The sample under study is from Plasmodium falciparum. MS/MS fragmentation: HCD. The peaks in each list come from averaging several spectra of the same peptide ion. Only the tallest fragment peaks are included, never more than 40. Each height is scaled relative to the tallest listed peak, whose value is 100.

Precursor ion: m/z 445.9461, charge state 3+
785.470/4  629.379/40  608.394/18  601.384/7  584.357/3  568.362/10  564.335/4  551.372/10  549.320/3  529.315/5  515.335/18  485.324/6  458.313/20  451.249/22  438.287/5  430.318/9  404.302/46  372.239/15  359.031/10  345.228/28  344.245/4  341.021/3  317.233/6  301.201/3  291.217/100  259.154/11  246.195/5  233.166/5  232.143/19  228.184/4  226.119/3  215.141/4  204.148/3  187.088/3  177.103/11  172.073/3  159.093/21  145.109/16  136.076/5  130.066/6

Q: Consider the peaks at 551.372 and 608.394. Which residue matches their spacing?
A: The residue matching the gap of 57.022 is glycine (G), residue mass 57.021.

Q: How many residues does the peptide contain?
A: Length: 10 residues.

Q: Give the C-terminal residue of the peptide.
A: Lysine, written K.

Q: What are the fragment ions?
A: [(291.217, "y1"), (404.302, "y2"), (551.372, "y3"), (608.394, "y4"), (232.143, "b1"), (345.228, "b2"), (458.313, "b3"), (515.335, "b4"), (629.379, "b5"), (785.470, "b7"), (204.148, "a1"), (317.233, "a2"), (430.318, "a3"), (601.384, "a5"), (172.073, "GN internal"), (145.109, "tag ion")]

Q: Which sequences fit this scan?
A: [iTRAQ4plex]-SLLGNVGFIK[iTRAQ4plex] (0.99)

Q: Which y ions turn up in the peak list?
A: y1, y2, y3 and y4.

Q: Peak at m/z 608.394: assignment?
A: For m/z 608.394, the assignment is y4: the last 4 residues (GFIK), charge 1+.